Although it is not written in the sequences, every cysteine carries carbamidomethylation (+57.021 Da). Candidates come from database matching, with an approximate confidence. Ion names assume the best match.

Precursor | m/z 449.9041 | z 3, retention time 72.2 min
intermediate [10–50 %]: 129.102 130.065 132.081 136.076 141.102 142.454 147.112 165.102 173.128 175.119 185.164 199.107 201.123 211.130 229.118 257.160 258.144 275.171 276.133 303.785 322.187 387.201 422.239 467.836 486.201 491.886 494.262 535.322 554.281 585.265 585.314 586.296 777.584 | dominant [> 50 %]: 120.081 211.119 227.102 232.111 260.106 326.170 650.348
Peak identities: y1 147.112; y2 275.171; y3 422.239; y4 535.322; y5 650.348; b2 260.106; b4 486.201; b5 585.265; y1-H2O 129.102; y2-H2O 257.160; y2-NH3 258.144; a2 232.111; internal VPE 326.170; internal PEVLD 554.281; immonium F 120.081
Suggested sequence: CVPEVLDIFQK
Confidence: 99%
Modified residues: only the fixed ones; Calculated mass: 1346.6904 Da; Error: +0.0 ppm; Intensity explained: 52%; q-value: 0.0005; Protein match: Actin-depolymerizing factor 3-like (LOC116290673, A0A6P8HLX2)

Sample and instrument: The sample originates from Actinia fragacea. The sample: material: nematocysts; extract: SDT buffer protein extract, trypsin digest. Proteins were cut into peptides with trypsin. What were the spectra measured on? Q Exactive HF.